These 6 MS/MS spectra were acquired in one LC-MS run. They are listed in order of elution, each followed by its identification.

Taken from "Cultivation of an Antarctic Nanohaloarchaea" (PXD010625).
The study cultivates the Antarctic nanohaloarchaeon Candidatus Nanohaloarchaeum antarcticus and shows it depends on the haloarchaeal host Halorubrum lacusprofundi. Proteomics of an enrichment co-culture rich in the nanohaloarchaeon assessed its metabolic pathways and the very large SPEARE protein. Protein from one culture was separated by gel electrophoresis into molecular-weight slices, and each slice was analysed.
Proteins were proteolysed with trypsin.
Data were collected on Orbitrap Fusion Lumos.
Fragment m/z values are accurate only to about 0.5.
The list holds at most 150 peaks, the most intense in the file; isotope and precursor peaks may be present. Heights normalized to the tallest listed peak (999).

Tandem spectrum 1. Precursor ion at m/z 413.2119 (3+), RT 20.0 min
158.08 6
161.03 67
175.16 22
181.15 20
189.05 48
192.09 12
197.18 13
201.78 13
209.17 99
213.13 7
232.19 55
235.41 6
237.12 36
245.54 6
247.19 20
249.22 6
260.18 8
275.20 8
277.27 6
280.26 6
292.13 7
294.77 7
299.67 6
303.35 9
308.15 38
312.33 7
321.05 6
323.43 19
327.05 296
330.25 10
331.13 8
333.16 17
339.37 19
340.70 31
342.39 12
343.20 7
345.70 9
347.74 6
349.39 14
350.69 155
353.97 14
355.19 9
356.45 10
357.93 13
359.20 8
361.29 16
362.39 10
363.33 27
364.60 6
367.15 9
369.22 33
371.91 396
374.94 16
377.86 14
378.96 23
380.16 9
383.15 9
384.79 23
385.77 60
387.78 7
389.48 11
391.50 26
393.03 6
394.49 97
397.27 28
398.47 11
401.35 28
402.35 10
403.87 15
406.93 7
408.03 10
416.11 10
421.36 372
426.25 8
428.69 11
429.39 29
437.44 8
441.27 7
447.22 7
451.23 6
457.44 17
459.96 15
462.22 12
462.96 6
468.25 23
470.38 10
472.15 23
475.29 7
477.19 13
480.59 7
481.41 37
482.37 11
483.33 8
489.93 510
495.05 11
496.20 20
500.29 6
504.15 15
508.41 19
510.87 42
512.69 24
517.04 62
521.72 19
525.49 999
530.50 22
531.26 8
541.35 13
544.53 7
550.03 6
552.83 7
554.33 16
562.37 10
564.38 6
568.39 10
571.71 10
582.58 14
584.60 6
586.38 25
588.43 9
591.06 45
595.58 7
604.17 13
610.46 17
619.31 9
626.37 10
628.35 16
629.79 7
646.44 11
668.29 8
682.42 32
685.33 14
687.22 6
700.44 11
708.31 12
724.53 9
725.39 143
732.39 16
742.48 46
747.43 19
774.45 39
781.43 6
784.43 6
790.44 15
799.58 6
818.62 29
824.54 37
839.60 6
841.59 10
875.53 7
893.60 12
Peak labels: a2 at 161.03; y1 at 175.16; y3++ at 181.15; b2 at 189.05; y8+++ at 327.05; y9+++ at 350.69; y6++ at 371.91; y10+++ at 394.49; b4 at 397.27; y7++ at 421.36; y8++ at 489.93; b5 at 496.20; y9++ at 525.49; y10++ at 591.06; y6-NH3 at 725.39; y6 at 742.48
Rank 1: GMAHVPRQEGR
Confidence: very strong, 99%
Molecular formula: C50H84N20O15S

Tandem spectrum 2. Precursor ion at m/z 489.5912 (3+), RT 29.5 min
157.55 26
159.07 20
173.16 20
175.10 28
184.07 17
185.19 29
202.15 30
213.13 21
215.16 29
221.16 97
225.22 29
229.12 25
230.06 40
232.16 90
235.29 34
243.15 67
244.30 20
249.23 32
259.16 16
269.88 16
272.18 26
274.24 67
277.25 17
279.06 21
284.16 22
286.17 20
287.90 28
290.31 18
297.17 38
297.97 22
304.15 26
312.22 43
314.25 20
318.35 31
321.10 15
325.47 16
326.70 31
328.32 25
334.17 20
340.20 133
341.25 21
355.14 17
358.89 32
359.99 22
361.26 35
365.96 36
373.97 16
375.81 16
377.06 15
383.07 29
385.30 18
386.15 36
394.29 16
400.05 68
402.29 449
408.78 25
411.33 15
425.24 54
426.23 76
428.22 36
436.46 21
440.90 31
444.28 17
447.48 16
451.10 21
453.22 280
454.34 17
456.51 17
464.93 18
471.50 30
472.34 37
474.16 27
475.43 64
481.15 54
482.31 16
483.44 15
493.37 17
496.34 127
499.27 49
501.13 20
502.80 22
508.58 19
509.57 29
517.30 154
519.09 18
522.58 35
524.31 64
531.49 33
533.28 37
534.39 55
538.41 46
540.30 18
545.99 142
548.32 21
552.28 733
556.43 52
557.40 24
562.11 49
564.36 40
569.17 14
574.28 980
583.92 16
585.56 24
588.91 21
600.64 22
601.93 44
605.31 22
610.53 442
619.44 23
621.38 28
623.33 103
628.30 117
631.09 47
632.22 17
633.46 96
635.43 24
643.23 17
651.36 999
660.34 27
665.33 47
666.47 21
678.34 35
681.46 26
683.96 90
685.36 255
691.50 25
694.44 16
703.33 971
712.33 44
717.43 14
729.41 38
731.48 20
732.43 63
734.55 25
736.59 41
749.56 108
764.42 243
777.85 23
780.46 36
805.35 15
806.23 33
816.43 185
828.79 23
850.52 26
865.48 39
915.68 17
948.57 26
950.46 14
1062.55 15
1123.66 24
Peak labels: y1 at 175.10; y2 at 232.16; b3 at 340.20; y4 at 402.29; b4 at 453.22; b4 iso1 at 454.34; y5 at 517.30; b5 at 552.28; y11++ at 564.36; y6 at 574.28; a6 at 623.33; b6-H2O at 633.46; b6 at 651.36; y7-H2O at 685.36; y7 at 703.33; b7 at 764.42; y8 at 816.43
Rank 1: SHDIVVIEGDGIGR
Confidence: very strong, 99%
Molecular formula: C62H103N19O22

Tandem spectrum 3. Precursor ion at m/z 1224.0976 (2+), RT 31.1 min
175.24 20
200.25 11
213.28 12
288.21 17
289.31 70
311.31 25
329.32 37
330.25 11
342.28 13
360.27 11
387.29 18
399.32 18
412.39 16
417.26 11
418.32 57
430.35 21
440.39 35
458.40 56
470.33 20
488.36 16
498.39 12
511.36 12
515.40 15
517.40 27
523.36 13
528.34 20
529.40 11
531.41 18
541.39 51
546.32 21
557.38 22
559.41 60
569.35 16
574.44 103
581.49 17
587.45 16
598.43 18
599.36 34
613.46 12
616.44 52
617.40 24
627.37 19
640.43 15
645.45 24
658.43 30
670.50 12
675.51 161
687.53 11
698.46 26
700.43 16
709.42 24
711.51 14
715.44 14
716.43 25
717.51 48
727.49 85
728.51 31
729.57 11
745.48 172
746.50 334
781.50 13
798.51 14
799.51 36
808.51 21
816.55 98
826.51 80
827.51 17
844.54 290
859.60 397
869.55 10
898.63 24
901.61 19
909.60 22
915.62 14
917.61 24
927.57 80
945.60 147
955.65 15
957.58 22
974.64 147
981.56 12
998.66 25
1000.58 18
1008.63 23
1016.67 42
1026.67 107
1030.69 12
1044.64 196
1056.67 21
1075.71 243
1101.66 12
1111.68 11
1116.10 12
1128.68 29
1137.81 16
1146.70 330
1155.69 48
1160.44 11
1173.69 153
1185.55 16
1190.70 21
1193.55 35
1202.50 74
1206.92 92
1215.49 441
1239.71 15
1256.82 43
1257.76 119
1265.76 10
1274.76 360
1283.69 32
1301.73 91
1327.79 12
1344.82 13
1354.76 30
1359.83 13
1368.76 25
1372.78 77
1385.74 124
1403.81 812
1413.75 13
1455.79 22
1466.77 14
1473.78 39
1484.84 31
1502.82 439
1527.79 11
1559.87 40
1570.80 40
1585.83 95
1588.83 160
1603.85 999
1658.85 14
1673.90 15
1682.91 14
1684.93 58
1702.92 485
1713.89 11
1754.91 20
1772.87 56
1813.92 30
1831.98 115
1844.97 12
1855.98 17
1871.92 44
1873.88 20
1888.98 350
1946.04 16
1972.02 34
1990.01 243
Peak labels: y2 at 289.31; b3-H2O at 311.31; b3 at 329.32; y3 at 418.32; a4 at 430.35; b4-H2O at 440.39; b4 at 458.40; y4 at 517.40; b5-H2O at 541.39; y5-NH3 at 557.38; b5 at 559.41; y5 at 574.44; b6-NH3 at 599.36; b6 at 616.44; b6 iso1 at 617.40; y6-NH3 at 658.43; y6 at 675.51; a7 at 717.51; b7-H2O at 727.49; b7 at 745.48; y7 at 746.50; a8 at 816.55; b8-H2O at 826.51; b8 at 844.54; y8 at 859.60; a9 at 917.61; b9-H2O at 927.57; b9 at 945.60; y9-NH3 at 957.58; y9 at 974.64; a10 at 1016.67; b10-H2O at 1026.67; b10 at 1044.64; y10 at 1075.71; y11-H2O at 1128.68; y11 at 1146.70; b11-H2O at 1155.69; b11 at 1173.69; precursor-H2O++ at 1215.49; y12-H2O at 1256.82; y12-NH3 at 1257.76; y12 at 1274.76; b12-H2O at 1283.69; b12 at 1301.73; b13-H2O at 1354.76; b13 at 1372.78; y13-H2O at 1385.74; y13 at 1403.81; b14-H2O at 1455.79; b14 at 1473.78; y14-H2O at 1484.84; y14 at 1502.82; b15-H2O at 1570.80; y15-H2O at 1585.83; b15 at 1588.83; y15 at 1603.85; y16 at 1702.92; b17-H2O at 1754.91; b17 at 1772.87; y17-H2O at 1813.92; y17 at 1831.98; y18 at 1888.98; y19-H2O at 1972.02; y19 at 1990.01
Rank 1: KAEETGEVTVEQATDIATGVENR
Confidence: very strong, 99%
Molecular formula: C100H167N29O42

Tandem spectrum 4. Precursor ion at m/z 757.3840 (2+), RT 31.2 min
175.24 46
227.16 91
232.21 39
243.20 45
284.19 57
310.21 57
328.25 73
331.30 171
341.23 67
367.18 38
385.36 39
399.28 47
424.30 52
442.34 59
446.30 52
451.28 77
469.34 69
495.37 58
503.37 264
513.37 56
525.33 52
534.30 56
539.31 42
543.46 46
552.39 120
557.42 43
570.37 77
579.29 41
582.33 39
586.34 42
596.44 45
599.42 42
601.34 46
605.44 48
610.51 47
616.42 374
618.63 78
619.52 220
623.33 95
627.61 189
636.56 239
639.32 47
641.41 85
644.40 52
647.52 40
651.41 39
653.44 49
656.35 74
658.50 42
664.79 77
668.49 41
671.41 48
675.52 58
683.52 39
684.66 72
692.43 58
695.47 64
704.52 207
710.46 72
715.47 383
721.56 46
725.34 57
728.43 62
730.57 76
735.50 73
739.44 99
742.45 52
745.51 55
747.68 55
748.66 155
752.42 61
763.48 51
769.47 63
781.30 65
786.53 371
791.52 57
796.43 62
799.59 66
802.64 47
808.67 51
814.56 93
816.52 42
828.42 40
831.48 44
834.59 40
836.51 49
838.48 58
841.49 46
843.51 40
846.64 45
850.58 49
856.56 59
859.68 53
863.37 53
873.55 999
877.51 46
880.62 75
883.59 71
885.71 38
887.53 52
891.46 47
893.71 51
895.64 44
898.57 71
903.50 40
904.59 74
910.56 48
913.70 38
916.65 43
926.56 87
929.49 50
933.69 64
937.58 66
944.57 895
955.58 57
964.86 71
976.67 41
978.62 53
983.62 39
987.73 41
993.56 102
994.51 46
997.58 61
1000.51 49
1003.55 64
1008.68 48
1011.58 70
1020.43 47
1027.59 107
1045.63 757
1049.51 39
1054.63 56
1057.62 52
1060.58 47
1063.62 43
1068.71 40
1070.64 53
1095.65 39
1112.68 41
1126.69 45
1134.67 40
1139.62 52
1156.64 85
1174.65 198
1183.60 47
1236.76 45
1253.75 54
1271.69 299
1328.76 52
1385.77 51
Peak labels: y1 at 175.24; y2 at 232.21; b4 at 243.20; y3 at 331.30; y4 at 446.30; b6-H2O at 451.28; b6 at 469.34; y5 at 503.37; b7-H2O at 552.39; b7 at 570.37; y6-NH3 at 599.42; y6 at 616.42; b8-H2O at 623.33; y13-H2O++ at 627.61; y13++ at 636.56; b8 at 641.41; b9-H2O at 710.46; y7 at 715.47; b9 at 728.43; precursor-H2O++ at 748.66; y8-NH3 at 769.47; y8 at 786.53; y9-NH3 at 856.56; y9 at 873.55; b11 at 898.57; y10-H2O at 926.56; y10 at 944.57; b12-H2O at 993.56; b12-H2O iso1 at 994.51; b12 at 1011.58; y11-H2O at 1027.59; y11 at 1045.63; y12-H2O at 1156.64; y12 at 1174.65; b14 at 1183.60; y13-H2O at 1253.75; y13 at 1271.69; y14 at 1328.76; y15 at 1385.77
Rank 1: GAGGPETASAVLGDVGR
Confidence: very strong, 99%
Molecular formula: C62H104N20O24

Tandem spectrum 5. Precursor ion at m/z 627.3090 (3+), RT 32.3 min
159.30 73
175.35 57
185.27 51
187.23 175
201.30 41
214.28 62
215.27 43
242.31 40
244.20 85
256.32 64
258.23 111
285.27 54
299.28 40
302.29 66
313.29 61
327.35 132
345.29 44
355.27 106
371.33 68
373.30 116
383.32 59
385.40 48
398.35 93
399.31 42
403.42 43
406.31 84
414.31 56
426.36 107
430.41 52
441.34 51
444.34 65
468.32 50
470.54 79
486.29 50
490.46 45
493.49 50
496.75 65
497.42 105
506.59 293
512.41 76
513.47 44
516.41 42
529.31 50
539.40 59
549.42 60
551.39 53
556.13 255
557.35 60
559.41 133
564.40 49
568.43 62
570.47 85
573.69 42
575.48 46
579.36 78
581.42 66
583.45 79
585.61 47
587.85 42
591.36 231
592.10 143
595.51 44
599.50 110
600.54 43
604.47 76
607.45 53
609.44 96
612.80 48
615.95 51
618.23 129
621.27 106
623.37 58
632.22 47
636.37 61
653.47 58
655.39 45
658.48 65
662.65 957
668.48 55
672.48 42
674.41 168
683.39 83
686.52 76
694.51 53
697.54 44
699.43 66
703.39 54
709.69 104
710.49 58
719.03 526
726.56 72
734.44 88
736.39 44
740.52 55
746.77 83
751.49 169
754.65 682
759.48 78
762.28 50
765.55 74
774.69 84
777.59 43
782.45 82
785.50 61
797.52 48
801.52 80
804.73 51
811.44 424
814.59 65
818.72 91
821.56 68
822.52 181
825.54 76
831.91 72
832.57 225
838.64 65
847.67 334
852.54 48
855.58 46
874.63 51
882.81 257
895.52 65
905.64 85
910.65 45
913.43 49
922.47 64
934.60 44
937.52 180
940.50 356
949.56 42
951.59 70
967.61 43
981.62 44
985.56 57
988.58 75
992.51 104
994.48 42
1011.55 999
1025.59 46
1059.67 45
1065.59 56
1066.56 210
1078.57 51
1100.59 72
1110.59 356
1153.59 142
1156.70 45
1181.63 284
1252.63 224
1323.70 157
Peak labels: b2 or b4++ at 187.23; b3 at 244.20; b4 at 373.30; y7++ at 406.31; b10-H2O++ at 426.36; y4 at 430.41; y9-H2O++ or y15-H2O+++ at 497.42; y9++ at 506.59; y10++ at 556.13; y5 at 559.41; y11++ at 591.36; y13++ at 662.65; y6 at 674.41; b8 at 699.43; y14++ at 719.03; y15++ at 754.65; y7 at 811.44; y17++ at 847.67; y8 at 940.50; y9 at 1011.55; y10 at 1110.59; y11 at 1181.63; y12 at 1252.63; y13 at 1323.70
Rank 1: ADGEALAAAVAEHDEALAR
Confidence: very strong, 99%
Molecular formula: C78H126N24O30

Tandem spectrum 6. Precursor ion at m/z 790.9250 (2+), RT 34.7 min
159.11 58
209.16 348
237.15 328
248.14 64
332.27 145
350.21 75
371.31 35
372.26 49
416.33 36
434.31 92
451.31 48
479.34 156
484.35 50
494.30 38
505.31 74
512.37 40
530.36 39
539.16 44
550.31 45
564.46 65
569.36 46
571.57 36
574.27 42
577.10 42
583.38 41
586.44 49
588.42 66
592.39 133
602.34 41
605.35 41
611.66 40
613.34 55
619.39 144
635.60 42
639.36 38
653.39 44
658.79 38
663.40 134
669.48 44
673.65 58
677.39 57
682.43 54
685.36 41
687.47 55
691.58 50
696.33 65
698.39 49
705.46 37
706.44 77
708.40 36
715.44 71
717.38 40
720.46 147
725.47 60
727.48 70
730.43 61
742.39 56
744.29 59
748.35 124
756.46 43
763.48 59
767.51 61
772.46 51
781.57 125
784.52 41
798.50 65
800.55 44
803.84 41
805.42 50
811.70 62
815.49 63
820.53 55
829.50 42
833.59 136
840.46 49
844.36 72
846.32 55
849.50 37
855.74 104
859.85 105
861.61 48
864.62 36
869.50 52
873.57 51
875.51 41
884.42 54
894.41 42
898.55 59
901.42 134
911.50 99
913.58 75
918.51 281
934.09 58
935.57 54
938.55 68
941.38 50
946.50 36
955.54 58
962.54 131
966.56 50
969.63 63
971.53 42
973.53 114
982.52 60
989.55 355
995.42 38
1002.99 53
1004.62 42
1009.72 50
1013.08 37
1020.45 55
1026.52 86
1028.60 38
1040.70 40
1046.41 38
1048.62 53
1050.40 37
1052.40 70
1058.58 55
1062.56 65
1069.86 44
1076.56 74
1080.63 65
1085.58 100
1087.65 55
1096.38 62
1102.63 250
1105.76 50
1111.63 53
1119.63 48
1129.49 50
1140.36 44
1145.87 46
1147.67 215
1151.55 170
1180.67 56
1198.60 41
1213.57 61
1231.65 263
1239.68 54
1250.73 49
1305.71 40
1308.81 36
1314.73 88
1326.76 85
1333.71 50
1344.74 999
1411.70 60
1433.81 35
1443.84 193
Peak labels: W immonium at 159.11; a2 at 209.16; b2 at 237.15; y2 at 248.14; b3-H2O at 332.27; b3 at 350.21; y3 at 434.31; a4 at 451.31; b4 at 479.34; y4 at 505.31; a5 at 564.46; b5 at 592.39; y5-NH3 at 602.34; y5 at 619.39; b6 at 663.40; b7 at 720.46; y6-H2O at 730.43; y6 at 748.35; b8-H2O at 815.49; b8 at 833.59; y8-NH3 at 901.42; y8 at 918.51; b9 at 962.54; y9-H2O at 971.53; y9 at 989.55; b10-H2O at 1058.58; b10 at 1076.56; y10-NH3 at 1085.58; y10 at 1102.63; b11 at 1147.67; y11 at 1231.65; y12-H2O at 1326.76; b12 at 1333.71; y12 at 1344.74; y13 at 1443.84
Rank 1: HVLELAGIENAWTK
Confidence: very strong, 99%
Molecular formula: C72H113N19O21